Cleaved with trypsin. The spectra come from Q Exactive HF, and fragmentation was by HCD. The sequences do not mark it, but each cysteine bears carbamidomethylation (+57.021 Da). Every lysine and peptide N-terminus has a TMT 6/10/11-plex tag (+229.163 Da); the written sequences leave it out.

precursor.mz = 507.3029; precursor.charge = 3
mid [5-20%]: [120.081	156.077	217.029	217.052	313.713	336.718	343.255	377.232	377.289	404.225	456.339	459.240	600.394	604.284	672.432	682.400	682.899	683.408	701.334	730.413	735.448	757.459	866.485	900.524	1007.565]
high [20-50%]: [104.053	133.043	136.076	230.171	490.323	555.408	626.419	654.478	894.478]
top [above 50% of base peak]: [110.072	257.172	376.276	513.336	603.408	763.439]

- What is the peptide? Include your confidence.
  FLICMLHK
Estimated confidence: 0.99
Also possible: n/a

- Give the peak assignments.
  376.276	y1
513.336	y2
257.172	y2^2
626.419	y3
313.713	y3^2
757.459	y4
490.323	b2
603.408	b3
763.439	b4
894.478	b5
1007.565	b6
735.448	a4
866.485	a5
104.053	immonium M
110.072	immonium H
120.081	immonium F
133.043	immonium C(cam)
230.171	cleaved tag

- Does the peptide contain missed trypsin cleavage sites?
  Zero.

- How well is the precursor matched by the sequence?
  Theoretical m/z = 507.3013, thus error = +3.2 ppm.